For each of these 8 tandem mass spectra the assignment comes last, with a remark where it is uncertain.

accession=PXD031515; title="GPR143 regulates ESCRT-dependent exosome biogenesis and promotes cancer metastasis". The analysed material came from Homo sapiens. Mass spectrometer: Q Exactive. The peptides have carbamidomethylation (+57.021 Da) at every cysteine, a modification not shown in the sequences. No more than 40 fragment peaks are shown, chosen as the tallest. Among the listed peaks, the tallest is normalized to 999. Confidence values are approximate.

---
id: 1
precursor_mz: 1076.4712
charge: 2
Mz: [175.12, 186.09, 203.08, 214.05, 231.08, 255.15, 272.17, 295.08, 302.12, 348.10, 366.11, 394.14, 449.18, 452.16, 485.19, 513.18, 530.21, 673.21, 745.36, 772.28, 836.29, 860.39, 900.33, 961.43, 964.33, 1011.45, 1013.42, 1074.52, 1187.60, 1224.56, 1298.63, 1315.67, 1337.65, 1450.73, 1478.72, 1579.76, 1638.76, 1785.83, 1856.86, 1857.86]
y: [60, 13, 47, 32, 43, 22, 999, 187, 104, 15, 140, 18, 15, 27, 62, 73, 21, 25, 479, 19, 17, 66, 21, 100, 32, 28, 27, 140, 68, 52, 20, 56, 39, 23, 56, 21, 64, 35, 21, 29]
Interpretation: M(+15.99)M(+15.99)AFCYQILTDPNFDPR selected as M+1
ID confidence: 99%
Next best: none
PTMs: oxidation on M1 and oxidation on M2; Molecular formula: C94H139N23O29S3; Intensity explained: 91%; Order not shown by the fragments: P12-D15
What each peak is:
mz,ion
272.17,y2
745.36,y6
295.08,b2
366.11,b3
1074.52,y9
302.12,b3-CH4SO
961.43,y8
513.18,b4
1187.60,y10
860.39,y7
1638.76,y13
485.19,a4
175.12,y1
1478.72,y12
1315.67,y11
231.08,b2-CH4SO
1785.83,y14
964.33,b7
1857.86,y15 iso1
452.16,internal CYQ
1013.42,b8-CH4SO
673.21,b5
255.15,y2-NH3
900.33,b7-CH4SO
1856.86,y15
1298.63,y11-NH3
772.28,b6-CH4SO
449.18,b4-CH4SO
348.10,b3-H2O

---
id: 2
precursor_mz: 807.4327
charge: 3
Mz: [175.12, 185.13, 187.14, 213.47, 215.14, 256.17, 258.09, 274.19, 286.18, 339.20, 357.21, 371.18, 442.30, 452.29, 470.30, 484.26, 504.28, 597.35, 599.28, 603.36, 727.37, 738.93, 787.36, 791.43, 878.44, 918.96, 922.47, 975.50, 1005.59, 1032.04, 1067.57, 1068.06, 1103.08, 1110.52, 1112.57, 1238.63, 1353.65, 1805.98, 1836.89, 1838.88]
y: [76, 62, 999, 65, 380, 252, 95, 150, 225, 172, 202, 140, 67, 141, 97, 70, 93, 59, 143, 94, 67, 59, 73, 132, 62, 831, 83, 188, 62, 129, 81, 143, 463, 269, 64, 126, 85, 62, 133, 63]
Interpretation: TIAALLPCLLDKGMMSTVTEVR selected as M+1
ID confidence: 99%
Next best: none
PTMs: only the fixed ones; Molecular formula: C104H183N27O32S3; Intensity explained: 92%; Order not shown by the fragments: T1-I2, P7-L10, G13-M14, S16-T17, T19-E20
What each peak is:
mz,ion
187.14,a2
918.96,y16^2+
1103.08,y20^2+
215.14,b2
1110.52,y10
256.17,internal IAA
286.18,b3
357.21,b4
975.50,y17^2+
339.20,b4-H2O
274.19,y2
599.28,internal PCLLD
1068.06,y19^2+ iso1
452.29,b5-H2O
371.18,internal LPC
1836.89,y16
791.43,y7
1032.04,y18^2+
1238.63,y11
470.30,b5
258.09,internal PC
603.36,y5
504.28,y4
1353.65,y12
922.47,y8
1067.57,y19^2+
175.12,y1
484.26,internal LLPC
727.37,internal PCLLDK
442.30,a5
185.13,internal IA

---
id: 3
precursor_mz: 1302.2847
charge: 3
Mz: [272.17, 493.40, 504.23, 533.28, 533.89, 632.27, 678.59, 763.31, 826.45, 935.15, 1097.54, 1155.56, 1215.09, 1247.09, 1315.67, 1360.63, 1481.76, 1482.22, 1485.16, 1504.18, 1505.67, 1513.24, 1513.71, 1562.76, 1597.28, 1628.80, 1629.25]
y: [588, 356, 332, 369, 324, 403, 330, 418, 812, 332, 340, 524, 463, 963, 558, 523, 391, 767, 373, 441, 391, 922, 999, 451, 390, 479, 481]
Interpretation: no reliable match

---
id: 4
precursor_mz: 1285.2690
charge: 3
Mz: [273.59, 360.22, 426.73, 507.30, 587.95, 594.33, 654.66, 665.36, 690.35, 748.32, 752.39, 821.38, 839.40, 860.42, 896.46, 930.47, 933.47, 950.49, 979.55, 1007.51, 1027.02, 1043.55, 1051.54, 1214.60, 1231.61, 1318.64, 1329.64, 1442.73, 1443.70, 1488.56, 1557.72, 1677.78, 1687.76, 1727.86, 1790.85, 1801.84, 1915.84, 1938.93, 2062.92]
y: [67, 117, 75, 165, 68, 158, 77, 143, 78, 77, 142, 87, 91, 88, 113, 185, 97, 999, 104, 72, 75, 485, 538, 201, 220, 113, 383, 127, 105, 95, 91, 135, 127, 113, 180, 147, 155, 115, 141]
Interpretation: KLGLNM(+15.99)GEAIGMSTEELFNDEDLDYTPTSASFVNK selected as M+1
ID confidence: 99%
Next best: none
PTMs: oxidation on M6; Molecular formula: C166H258N40O61S2; Intensity explained: 78%; Order not shown by the fragments: K1-A9, G11-M12, T14-E16, D20-E21, P27-T28, V33-K35
What each peak is:
mz,ion
950.49,y9
1051.54,y10
1043.55,b10
1329.64,y12
1231.61,b12
1214.60,y11
930.47,b9
1790.85,b17
507.30,y4
594.33,y5
1915.84,y17
1801.84,y16
665.36,y6
752.39,y7
2062.92,y18
1677.78,b16
1442.73,y13
360.22,y3
1318.64,b13
979.55,b10-CH4SO
933.47,y9-NH3
1557.72,y14
839.40,b16^2+

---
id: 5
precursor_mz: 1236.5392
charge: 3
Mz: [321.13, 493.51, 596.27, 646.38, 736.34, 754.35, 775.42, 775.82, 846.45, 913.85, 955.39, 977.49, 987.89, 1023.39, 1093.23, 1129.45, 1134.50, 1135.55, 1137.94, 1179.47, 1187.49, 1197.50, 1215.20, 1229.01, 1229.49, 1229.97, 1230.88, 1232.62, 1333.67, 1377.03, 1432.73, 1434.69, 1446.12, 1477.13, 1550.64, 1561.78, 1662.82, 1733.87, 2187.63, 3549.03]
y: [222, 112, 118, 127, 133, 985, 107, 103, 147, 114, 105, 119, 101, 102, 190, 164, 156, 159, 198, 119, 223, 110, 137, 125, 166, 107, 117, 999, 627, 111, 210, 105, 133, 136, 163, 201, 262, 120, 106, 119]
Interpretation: unknown

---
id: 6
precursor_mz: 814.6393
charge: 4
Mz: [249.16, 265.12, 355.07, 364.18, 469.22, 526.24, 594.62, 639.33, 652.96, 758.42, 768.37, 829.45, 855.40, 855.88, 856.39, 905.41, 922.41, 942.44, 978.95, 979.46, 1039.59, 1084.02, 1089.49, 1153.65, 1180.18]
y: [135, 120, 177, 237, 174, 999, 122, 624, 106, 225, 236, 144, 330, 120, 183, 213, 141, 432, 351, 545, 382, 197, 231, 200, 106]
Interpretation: no confident match

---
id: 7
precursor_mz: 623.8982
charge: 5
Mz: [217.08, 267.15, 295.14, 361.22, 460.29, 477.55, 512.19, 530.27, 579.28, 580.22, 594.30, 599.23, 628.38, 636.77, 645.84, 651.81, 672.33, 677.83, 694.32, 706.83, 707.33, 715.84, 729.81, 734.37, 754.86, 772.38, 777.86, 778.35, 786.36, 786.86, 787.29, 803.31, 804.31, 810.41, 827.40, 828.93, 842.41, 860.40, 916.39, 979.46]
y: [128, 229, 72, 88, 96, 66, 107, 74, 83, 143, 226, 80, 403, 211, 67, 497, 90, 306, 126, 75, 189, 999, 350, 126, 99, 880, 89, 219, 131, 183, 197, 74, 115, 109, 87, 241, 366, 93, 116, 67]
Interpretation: HCDVSGMKEDLWILQDQCRDPAVSVR selected as M+1
ID confidence: 99%
Next best: none
PTMs: only the fixed ones; Molecular formula: C130H208N40O43S3; Intensity explained: 65%; Order not shown by the fragments: H1-V4, G6-M7, K8-D10, C18-D20, P21-A22, S24-R26
What each peak is:
mz,ion
715.84,y12^2+
772.38,y13^2+
651.81,y11^2+
628.38,y6
729.81,b12^2+
828.93,y14^2+
594.30,y10^2+
636.77,b11^2+
787.29,b7
707.33,y12-NH3^2+
786.86,b13^2+ iso1
580.22,b10^2+
786.36,b13^2+
512.19,b4
460.29,y4
361.22,y3
599.23,b5
706.83,y12-H2O^2+
530.27,y9^2+

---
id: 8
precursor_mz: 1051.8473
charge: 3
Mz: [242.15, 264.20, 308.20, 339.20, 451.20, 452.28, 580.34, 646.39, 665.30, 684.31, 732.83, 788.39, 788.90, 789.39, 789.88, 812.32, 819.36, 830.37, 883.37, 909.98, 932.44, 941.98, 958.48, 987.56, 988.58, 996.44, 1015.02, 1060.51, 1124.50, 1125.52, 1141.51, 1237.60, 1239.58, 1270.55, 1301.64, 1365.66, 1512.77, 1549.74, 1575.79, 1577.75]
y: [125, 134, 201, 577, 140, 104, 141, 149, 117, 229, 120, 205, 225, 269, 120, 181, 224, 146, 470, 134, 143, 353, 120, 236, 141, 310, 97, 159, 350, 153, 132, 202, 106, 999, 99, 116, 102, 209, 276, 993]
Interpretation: VDENDTRPDVEPPLPLQIQIAM(+15.99)DVM(+15.99)ER selected as M+1
ID confidence: 99%
Next best: none
PTMs: oxidation on M22 and oxidation on M25; Molecular formula: C133H218N36O48S2; Intensity explained: 92%; Order not shown by the fragments: V1-R7, P8-V10, P15-L16, D23-V24, M25-R27
What each peak is:
mz,ion
1270.55,b11
1577.75,b14
339.20,internal PLQ
883.37,y7
941.98,y16^2+
1124.50,y9
996.44,y8
1575.79,y13
789.39,b14^2+
684.31,b12^2+
788.90,y13^2+ iso1
819.36,y7-CH4SO
1549.74,a14
788.39,y13^2+
1237.60,y10
308.20,internal PPL
812.32,y6
1060.51,y9-CH4SO
1125.52,y9 iso1
646.39,internal PPLPLQ
830.37,b7
932.44,y8-CH4SO
580.34,internal PLQIQ
451.20,y3
909.98,y16-CH4SO^2+
1141.51,b10
242.15,internal LQ
732.83,b13^2+
789.88,b14^2+ iso1
958.48,b17^2+
665.30,y5
1365.66,y11
452.28,internal LPLQ
1301.64,y11-CH4SO
1015.02,b18^2+